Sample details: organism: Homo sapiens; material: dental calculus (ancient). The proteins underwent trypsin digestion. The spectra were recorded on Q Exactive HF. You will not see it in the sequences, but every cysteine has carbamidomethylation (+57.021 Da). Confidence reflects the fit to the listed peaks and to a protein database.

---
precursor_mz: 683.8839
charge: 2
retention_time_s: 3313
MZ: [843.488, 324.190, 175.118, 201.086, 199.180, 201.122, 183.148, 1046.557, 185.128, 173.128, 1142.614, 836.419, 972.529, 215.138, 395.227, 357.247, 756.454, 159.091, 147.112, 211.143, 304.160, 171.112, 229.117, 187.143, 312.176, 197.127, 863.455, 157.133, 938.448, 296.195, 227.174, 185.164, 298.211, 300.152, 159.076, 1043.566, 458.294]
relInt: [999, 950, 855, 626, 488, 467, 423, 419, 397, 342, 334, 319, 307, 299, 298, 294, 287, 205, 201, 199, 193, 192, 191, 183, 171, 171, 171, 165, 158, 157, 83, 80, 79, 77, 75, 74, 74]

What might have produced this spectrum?
[-17.0265]-QLVAESGIQTPIK [99%]

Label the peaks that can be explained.
843.488 -> y(8)+; 324.190 -> b(3)+; 972.529 -> y(9)+; 395.227 -> b(4)+; 357.247 -> y(3)+; 756.454 -> y(7)+; 147.112 -> y(1)+; 197.127 -> a(2)+; 296.195 -> a(3)+; 300.152 -> internal-VAE; 1043.566 -> y(10)+; 458.294 -> y(4)+

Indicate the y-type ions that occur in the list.
y1, y3, y4, y7, y8, y9 and y10.

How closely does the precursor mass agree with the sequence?
Using the theoretical m/z of 683.8825, one obtains an error of +2.1 ppm.